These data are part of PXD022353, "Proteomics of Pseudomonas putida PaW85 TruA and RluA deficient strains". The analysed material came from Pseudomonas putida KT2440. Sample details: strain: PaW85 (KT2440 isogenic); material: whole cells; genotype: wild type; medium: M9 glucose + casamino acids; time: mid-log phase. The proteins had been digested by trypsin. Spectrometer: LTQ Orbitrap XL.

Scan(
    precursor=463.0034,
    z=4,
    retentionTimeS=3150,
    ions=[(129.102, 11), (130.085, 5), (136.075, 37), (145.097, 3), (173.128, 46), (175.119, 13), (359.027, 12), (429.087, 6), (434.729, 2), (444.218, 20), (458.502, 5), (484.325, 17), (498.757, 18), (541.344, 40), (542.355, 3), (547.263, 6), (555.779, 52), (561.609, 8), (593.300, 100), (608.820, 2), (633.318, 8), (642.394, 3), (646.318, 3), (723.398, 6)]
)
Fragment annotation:
* 175.119 = y(1) +R
* 484.325 = y(4) +PVI
* 541.344 = y(5) +G
* 642.394 = y(6) +T
* 434.729 = b(7)^2
* 498.757 = b(8)^2 +Q
* 555.779 = b(9)^2 +N
* 547.263 = b(9)-NH3^2
* 646.318 = b(11)-NH3^2
* 458.502 = precursor-H2O^4
Interpretation: KRNQHGFQNPTGPVIR (prob. 90%)
Error: -1.2 ppm; Explained intensity: 37%; Backbone bonds with an ion: 7 of 15; Taxon: Pseudomonas putida; Neutral mass: 1847.984 Da; Order not shown by the fragments: K1-F7, P13-I15